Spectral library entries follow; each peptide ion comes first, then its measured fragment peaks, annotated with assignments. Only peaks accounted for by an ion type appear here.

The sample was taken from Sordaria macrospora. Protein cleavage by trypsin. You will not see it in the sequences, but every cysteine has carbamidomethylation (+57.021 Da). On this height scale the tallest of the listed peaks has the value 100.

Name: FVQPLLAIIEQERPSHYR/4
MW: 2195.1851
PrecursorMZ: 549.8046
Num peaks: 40
157.133 12 internal LA-CO
175.119 21 y1
183.149 24 internal PL-CO
185.128 6 internal LA
199.180 11 internal LL-CO
211.144 19 internal PL
215.139 4 internal IE-CO
219.149 45 a2
227.174 5 internal LL
228.134 5 internal VQ
243.133 2 internal IE
247.144 17 b2
298.212 2 internal LLA
324.229 11 internal PLL
338.181 5 y2
339.201 7 internal QPL
375.202 29 b3
395.267 14 internal PLLA
472.255 9 b4
508.348 3 internal PLLAI
557.342 2 a5
585.340 14 b5
592.779 4 y9-NH3^2
659.327 21 y5
698.427 13 b6
705.859 3 y11-NH3^2
769.458 28 b7
798.408 5 y6-NH3
815.421 8 y6
927.444 4 y7-NH3
1055.486 2 y8-NH3
1072.529 26 y8
1183.547 12 y9-H2O
1184.534 4 y9-NH3
1201.569 73 y9
1314.653 100 y10
1427.741 58 y11
1498.773 73 y12
1611.853 49 y13
1724.932 12 y14
Chance of being right: 99%

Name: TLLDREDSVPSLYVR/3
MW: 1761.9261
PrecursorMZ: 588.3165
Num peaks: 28
136.076 2 immonium Y
157.097 4 internal PS-CO
167.081 1 internal PS-H2O
175.119 10 y1
185.092 6 internal PS
187.144 36 a2
201.123 3 internal SL
215.139 10 b2
229.118 5 internal LD
280.165 2 internal PSL-H2O
298.175 2 internal PSL
342.199 1 internal LLD
367.714 16 y6^2
437.249 7 y3
550.334 13 y4
619.360 1 y5-H2O
637.366 34 y5
734.420 100 y6
765.893 2 y13-H2O^2
843.415 16 b7
902.450 4 a8
912.444 25 b8-H2O
920.517 3 y8
930.453 44 b8
1001.526 20 a9
1011.507 5 b9-H2O
1029.520 23 b9
1548.801 27 y13
Chance of being right: 99%